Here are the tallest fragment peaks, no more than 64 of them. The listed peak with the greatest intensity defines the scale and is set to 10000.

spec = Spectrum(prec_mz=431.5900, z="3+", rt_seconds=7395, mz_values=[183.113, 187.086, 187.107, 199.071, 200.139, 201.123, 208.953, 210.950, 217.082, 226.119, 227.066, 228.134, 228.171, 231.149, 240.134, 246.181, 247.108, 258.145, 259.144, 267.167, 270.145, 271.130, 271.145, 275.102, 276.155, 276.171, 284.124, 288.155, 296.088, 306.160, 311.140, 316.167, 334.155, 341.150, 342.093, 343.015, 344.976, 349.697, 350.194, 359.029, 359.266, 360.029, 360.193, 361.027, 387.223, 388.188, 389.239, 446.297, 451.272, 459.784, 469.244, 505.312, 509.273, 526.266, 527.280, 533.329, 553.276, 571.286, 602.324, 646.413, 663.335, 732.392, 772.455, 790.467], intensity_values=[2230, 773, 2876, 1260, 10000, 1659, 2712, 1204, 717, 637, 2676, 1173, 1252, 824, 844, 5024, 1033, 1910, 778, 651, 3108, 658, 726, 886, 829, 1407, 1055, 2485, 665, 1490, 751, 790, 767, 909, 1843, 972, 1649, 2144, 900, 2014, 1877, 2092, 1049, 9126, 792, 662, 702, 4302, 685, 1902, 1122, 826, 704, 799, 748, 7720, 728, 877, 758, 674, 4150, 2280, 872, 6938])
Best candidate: NIFKGSISSIVK
Estimated confidence: firm, 99%
Mass error: -1.4 ppm
Explained intensity: 44%
Backbone bonds with an ion: 8 of 11
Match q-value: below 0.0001
Precursor neutral mass: 1291.748 Da
Stretches of unproven order: N1-I2, G5-S6, V11-K12
What each peak is: [(246.181, "y2"), (359.266, "y3"), (446.297, "y4"), (533.329, "y5"), (267.167, "y5^2"), (646.413, "y6"), (790.467, "y8"), (459.784, "y9^2"), (228.134, "b2"), (228.171, "y2-H2O"), (772.455, "y8-H2O"), (387.223, "y8-NH3^2"), (451.272, "y9-NH3^2"), (200.139, "a2"), (240.134, "internal GSI-H2O"), (258.145, "internal GSI"), (270.145, "internal SIS-H2O"), (288.155, "internal SIS")]

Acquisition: Organism(s): Chlorobaculum tepidum TLS. Sample conditions: material: whole cell lysate; time: 40 hours post incubation. Protein cleavage by trypsin. How were the ions fragmented? By HCD.